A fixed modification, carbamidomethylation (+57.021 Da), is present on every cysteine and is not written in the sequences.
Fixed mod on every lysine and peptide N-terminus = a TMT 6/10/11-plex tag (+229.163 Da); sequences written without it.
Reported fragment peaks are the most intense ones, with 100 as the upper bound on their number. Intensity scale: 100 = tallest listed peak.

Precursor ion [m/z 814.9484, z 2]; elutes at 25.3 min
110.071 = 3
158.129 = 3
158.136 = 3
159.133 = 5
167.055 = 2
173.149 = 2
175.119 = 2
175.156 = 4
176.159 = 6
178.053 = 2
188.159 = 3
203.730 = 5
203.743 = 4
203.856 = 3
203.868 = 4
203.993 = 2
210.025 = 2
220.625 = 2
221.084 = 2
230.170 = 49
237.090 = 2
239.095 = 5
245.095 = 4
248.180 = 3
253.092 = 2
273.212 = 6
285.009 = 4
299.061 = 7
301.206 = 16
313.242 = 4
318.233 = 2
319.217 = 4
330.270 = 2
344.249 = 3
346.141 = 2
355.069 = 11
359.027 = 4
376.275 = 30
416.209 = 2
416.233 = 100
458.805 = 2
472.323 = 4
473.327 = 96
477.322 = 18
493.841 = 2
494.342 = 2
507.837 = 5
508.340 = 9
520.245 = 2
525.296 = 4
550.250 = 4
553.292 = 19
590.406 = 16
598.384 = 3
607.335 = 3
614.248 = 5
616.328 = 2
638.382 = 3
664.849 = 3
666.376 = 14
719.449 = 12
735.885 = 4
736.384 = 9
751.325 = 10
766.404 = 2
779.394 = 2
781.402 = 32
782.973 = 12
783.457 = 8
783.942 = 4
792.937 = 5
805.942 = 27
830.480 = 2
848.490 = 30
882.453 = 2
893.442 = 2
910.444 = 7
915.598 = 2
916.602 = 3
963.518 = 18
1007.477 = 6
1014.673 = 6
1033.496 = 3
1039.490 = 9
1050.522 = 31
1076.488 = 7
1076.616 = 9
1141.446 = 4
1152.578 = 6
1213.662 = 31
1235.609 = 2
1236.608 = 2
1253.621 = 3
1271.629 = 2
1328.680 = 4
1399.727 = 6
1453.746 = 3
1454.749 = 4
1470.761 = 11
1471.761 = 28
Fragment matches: 376.275 is y1+; 477.322 is y2+; 590.406 is y3+; 719.449 is y4+; 848.490 is y5+; 963.518 is y6+; 1213.662 is y8+; 607.335 is y8++; 1328.680 is y9+; 664.849 is y9++; 301.206 is b1+; 416.233 is b2+; 553.292 is b3+; 666.376 is b4+; 781.402 is b5+; 910.444 is b6+; 1039.490 is b7+; 520.245 is b7++; 1152.578 is b8+; 1253.621 is b9+; 830.480 is y5-H2O+; 1235.609 is b9-H2O+; 273.212 is a1+; 525.296 is a3+; 638.382 is a4+; 882.453 is a6+; 805.942 is precursor-H2O++; 253.092 is DH internal; 110.071 is immonium H; 230.170 is whole tag; 1236.608 is b9-H2O+ isotope
Best match: ADHLDEELTK
Certainty: 99%
Calculated monoisotopic mass: 1627.8823 Da
Organism: Oceanidesulfovibrio marinus
Order not shown by the fragments: none

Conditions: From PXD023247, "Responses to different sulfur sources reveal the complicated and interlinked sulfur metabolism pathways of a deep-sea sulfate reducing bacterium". Source species: Oceanidesulfovibrio marinus. The peptides come from proteins digested with trypsin. The peptide ions were fragmented by HCD; the mass spectrometer was Q Exactive Plus.